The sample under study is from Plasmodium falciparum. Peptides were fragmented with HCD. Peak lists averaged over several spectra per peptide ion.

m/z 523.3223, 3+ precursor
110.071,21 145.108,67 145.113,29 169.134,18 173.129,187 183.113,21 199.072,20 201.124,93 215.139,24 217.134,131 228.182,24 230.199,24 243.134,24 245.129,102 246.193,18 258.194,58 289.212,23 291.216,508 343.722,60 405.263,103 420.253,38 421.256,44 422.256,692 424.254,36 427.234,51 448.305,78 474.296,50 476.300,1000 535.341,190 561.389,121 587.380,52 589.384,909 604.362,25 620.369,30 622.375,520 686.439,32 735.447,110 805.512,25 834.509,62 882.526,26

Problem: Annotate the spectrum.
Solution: 291.216 (y1) | 422.256 (y2) | 535.341 (y3) | 622.375 (y4) | 882.526 (y6) | 258.194 (b1) | 405.263 (b2) | 476.300 (b3) | 589.384 (b4) | 686.439 (b5) | 604.362 (y4-H2O) | 230.199 (a1) | 448.305 (a3) | 561.389 (a4) | 173.129 (IS-CO internal) | 183.113 (IS-H2O internal) | 201.124 (IS internal) | 217.134 (PF-CO internal) | 245.129 (PF internal) | 145.108 (whole tag)

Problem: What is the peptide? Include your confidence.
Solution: (itraq4)-LFAIPFISLMK(itraq4) (99%)

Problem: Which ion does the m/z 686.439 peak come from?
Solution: The ion b5 accounts for m/z 686.439: the first 5 residues (LFAIP), charge 1+.

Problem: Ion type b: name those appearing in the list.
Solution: b1, b2, b3, b4 and b5.

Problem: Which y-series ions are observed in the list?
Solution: y1, y2, y3, y4 and y6.